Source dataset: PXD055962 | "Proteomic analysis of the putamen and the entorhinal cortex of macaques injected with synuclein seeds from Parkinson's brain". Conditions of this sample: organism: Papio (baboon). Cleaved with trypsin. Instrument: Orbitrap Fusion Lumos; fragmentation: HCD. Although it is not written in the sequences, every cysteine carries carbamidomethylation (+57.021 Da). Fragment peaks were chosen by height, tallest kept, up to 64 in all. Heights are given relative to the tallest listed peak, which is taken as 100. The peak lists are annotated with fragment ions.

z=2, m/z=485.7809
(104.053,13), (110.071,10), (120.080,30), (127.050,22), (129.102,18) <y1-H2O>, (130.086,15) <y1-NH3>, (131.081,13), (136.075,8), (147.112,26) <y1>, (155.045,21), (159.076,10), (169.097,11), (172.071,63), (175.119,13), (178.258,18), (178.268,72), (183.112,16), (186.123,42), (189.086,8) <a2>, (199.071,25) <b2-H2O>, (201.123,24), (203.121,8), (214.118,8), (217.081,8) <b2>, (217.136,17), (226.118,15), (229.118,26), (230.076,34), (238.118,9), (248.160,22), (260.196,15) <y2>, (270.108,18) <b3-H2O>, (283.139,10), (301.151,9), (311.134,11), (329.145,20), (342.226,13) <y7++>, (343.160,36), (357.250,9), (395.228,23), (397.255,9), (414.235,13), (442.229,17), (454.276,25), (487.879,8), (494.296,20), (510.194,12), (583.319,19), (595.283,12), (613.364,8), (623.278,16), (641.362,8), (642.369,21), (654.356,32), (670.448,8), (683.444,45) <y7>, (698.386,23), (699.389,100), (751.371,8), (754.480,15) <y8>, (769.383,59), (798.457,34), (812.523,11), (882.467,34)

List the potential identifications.
1) DTAPVLGGLK (prob. 99%)
Probable second peptide in the scan: LDNVMLDAEGHIK, 3+, precursor 485.58. Ions: 229.118 b2 | 343.160 b3 | 397.255 y3 | 442.229 b4 | 454.276 y4 | 583.319 y5 | 654.356 y6 | 769.383 y7 | 882.467 y8